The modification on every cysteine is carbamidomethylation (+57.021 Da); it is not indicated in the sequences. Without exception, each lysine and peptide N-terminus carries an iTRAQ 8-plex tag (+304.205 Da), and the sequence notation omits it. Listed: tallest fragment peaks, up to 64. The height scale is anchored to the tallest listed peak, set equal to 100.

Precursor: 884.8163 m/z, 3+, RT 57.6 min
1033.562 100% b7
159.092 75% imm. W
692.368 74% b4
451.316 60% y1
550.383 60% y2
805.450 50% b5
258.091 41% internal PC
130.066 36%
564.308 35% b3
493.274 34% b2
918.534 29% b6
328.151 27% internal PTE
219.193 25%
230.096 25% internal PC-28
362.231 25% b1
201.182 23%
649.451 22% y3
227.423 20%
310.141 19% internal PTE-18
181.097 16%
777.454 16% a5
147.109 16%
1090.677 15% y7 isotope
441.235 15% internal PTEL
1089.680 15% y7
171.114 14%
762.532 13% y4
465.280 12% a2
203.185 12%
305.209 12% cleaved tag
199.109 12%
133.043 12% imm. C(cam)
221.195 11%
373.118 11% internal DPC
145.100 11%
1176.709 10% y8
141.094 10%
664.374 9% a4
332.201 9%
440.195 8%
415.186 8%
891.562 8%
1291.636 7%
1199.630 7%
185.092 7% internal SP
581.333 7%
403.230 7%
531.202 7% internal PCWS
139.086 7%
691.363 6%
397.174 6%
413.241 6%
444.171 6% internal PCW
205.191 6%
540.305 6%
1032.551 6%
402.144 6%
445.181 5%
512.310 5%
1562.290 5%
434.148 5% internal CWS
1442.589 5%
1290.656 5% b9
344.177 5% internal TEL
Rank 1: GMAQLLDPCWSPTELVVK [0.99]
Monoisotopic mass: 2651.4276 Da
Precursor neutral mass: 2651.427 Da

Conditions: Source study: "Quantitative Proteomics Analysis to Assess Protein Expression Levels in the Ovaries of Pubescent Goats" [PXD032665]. Taxonomy: Capra hircus. Sample details: strain: Anhui white goat; material: ovary; itraq mix: prepubertal and pubertal ovaries. Enzymatic digestion was performed using trypsin. Spectra from Q Exactive HF.